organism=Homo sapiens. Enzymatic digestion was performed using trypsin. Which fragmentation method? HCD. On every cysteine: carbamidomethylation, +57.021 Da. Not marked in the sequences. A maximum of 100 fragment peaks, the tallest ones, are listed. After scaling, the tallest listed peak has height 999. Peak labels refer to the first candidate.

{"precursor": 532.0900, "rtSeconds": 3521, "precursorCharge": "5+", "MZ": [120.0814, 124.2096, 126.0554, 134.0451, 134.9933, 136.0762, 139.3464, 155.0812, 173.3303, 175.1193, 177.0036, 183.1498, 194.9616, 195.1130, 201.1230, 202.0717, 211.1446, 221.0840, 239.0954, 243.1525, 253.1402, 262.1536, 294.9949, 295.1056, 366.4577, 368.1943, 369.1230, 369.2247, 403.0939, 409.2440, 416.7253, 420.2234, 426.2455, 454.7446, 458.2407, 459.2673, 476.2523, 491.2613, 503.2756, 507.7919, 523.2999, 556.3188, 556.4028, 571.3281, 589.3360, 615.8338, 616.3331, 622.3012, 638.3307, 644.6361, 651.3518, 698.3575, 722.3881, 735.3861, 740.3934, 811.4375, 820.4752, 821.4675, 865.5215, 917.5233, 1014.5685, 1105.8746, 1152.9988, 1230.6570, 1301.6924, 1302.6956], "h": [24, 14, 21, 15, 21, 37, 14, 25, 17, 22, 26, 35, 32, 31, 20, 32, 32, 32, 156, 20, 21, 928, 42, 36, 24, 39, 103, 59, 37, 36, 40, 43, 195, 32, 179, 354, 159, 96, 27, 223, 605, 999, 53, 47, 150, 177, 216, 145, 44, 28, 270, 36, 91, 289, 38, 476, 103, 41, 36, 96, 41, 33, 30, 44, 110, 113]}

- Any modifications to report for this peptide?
  None.

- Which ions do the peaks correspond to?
  556.32 -> y(11)^2 | 262.15 -> y(5)^2 | 523.30 -> y(5) | 811.44 -> b(8) | 459.27 -> y(9)^2 | 507.79 -> y(10)^2 | 426.25 -> y(4) | 476.25 -> int(PPPPS) | 589.34 -> int(PPPPSL) | 1302.70 -> b(14) iso1 | 1301.69 -> b(14) | 820.48 -> y(8) | 917.52 -> y(9) | 491.26 -> int(PPPAGA) | 722.39 -> b(7)-H2O | 369.22 -> y(3) | 1230.66 -> b(13) | 420.22 -> int(PPPAG) | 1014.57 -> y(10) | 740.39 -> b(7) | 409.24 -> b(4) | 183.15 -> a(2) | 211.14 -> b(2) | 195.11 -> int(PP) | 155.08 -> int(PG) | 120.08 -> immonium F | 175.12 -> y(1) | 201.12 -> int(SL)

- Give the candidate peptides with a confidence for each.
  IPPTPFSAPPPAGAMIPPPPSLPGPPR
Confidence: 90%

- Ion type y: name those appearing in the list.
  y1, y3, y4, y5, y8, y9, y10 and y11.

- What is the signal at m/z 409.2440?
  The peak at m/z 409.2440 comes from b(4), that is, the first 4 residues (IPPT), charge 1+.

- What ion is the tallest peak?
  The signal at m/z 556.3188 is annotated y(11)^2: the last 11 residues (PPPPSLPGPPR), charge 2+.